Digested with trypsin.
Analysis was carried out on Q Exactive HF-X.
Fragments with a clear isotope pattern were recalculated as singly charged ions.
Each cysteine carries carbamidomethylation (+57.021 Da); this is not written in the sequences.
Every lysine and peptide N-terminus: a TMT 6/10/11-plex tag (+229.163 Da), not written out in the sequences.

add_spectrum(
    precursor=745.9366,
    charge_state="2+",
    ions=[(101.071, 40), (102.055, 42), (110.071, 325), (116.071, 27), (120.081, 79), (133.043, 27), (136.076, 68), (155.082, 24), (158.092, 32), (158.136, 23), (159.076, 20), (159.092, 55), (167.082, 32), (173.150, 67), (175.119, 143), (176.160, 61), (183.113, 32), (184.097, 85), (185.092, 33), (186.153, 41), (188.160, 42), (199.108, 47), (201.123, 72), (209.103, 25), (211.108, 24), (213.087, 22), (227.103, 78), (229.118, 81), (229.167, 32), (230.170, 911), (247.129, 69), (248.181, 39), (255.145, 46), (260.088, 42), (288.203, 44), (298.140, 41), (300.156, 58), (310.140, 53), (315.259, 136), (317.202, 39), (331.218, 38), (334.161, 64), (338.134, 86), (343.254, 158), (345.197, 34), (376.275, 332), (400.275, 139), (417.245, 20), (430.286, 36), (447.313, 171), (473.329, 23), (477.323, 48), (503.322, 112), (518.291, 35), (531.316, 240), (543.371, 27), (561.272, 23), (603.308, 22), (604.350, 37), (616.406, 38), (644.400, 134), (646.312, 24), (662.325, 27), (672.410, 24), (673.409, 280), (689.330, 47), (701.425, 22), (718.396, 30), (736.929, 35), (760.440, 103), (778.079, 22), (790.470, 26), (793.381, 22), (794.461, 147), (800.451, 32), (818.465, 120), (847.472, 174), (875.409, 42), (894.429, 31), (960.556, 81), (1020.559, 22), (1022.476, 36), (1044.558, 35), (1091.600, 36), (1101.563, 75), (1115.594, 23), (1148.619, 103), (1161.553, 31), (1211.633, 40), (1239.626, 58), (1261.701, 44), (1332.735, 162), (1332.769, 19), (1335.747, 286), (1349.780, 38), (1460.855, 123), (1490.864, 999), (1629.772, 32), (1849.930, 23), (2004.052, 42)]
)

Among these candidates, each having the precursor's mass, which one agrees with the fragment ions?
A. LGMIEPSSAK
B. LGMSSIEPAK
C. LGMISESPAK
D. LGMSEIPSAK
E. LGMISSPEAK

Candidate E, LGMISSPEAK. Matched b and y ions: 12 for A, 12 for B, 13 for C, 10 for D and 15 for E.

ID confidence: very strong
Annotation: 102.055 (E immonium), 230.170 (tag ion), 298.140 (internal PEA), 315.259 (a1), 343.254 (b1), 376.275 (y1), 400.275 (b2), 430.286 (y2-NH3), 447.313 (y2), 503.322 (a3), 531.316 (b3), 616.406 (a4), 644.400 (b4), 673.409 (y4), 736.929 (precursor-H2O^2+), 760.440 (y5), 790.470 (a6), 800.451 (b6-H2O), 818.465 (b6), 847.472 (y6), 960.556 (y7), 1044.558 (b8), 1091.600 (y8), 1115.594 (b9), 1148.619 (y9), 1490.864 (precursor)